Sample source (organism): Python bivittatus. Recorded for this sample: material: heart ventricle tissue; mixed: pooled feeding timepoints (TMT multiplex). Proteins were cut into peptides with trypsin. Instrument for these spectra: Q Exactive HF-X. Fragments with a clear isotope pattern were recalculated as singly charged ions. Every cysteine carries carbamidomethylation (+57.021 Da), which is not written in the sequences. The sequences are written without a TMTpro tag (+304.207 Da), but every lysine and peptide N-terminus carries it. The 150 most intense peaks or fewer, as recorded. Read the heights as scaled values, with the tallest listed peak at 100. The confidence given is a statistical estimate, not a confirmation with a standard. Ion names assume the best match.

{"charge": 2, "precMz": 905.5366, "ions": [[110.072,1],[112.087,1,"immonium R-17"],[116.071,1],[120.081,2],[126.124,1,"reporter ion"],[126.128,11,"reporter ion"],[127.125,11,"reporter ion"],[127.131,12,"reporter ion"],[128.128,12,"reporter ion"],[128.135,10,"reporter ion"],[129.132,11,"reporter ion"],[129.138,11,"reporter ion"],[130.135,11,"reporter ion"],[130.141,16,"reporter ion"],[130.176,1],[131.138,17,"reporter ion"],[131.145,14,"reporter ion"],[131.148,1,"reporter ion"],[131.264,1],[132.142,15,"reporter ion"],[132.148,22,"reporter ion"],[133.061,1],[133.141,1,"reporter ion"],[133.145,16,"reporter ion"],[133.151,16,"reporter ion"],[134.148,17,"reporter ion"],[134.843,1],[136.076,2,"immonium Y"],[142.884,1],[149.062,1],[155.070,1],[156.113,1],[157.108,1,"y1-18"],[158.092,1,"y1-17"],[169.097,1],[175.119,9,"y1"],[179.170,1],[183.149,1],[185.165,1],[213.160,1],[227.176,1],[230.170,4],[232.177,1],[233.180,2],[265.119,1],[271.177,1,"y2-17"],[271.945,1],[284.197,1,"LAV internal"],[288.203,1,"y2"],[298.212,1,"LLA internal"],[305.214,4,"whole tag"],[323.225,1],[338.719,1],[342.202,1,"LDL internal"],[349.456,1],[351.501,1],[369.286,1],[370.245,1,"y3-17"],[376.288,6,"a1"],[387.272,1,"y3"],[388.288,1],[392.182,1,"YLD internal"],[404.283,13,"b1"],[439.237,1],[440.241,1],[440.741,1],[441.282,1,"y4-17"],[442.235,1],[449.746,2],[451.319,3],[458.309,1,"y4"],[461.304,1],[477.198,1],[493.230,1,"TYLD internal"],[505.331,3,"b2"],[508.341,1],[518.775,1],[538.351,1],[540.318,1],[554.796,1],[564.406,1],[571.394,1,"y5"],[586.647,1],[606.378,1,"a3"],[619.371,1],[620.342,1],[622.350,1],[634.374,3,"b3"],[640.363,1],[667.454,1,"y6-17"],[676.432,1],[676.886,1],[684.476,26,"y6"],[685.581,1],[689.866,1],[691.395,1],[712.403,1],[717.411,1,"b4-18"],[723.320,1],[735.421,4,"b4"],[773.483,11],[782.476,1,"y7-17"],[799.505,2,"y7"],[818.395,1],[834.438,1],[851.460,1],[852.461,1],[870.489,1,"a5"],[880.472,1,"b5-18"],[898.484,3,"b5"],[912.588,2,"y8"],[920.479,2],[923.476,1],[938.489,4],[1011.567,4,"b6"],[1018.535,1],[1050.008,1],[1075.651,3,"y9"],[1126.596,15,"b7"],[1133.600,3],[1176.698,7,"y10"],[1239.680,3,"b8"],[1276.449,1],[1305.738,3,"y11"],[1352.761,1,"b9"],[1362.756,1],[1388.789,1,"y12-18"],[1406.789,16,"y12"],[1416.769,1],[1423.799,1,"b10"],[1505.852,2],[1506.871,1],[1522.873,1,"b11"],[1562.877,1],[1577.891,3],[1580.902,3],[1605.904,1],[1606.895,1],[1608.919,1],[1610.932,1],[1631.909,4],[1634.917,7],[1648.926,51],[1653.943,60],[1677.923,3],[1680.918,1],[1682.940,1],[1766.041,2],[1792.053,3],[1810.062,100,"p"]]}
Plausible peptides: {"VTETYLDLLAVIR": "99%"}
Mods: only the fixed ones | Chemical formula: C77[13C]7H141N17[15N]2O24 | Monoisotopic mass: 1809.0572 Da | Error: +0.8 ppm | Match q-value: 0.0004 | Protein match: Acyl-coenzyme A oxidase (ACOX2, A0A9F2NW75) | Location: 599-611 | Observed mass: 1809.059 Da | Stretches of unproven order: none